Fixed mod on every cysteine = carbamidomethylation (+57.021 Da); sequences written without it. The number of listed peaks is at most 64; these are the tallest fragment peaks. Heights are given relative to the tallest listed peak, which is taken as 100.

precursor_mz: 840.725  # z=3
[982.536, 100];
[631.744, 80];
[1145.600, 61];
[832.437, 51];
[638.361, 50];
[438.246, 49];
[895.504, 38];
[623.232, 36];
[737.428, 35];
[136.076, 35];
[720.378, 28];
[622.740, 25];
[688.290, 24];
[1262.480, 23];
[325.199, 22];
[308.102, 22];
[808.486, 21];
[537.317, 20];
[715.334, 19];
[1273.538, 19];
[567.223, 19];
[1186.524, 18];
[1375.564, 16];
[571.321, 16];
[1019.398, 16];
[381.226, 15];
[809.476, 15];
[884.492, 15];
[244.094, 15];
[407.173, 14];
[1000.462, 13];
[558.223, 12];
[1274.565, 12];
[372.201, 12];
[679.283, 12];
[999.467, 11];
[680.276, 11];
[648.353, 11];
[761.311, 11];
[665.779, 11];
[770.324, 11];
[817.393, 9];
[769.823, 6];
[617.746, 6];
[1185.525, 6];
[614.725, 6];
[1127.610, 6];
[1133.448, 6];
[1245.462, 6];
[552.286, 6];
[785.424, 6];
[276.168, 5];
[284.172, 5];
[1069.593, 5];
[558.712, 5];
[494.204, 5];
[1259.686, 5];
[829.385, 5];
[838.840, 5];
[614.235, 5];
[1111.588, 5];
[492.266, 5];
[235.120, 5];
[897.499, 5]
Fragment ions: y2 +HK (284.172) | y3 +P (381.226) | y4 +G (438.246) | y5 +V (537.317) | y6 +T (638.361) | y7 +V (737.428) | y9 +SA (895.504) | y10 +S (982.536) | y11 +Y (1145.600) | b6 (761.311) | b8 +EE (1019.398) | b9 +N (1133.448) | b9^2+ (567.223) | b10 +E (1262.480) | b10^2+ (631.744) | b11 +L (1375.564) | b11^2+ (688.290) | b12^2+ +Y (769.823) | b9-H2O^2+ (558.223) | b9-NH3^2+ (558.712) | b10-NH3 (1245.462) | b10-H2O^2+ (622.740) | b10-NH3^2+ (623.232) | b11-H2O^2+ (679.283) | int. PH (235.120) | int. EN (244.094) | immonium Y (136.076) | b12^2+ 13C (770.324)
Ranking: {"Q(deam)SRPCMEENELYSSAVTVGPHK": 0.85, "QSRPCMEEN(deam)ELYSSAVTVGPHK": 0.15}
PTMs: deamidation on Q1
Chemical formula: C105H166N30O38S2
Monoisotopic mass: 2519.1421 Da
Intensity explained: 63%
Cleavages seen: 13 of 21
From protein: Docking protein 2 (DOK2, O60496)
Protein's organism: Homo sapiens

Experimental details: The sample comes from Homo sapiens. The protease here was trypsin. The experiment used HCD for fragmentation.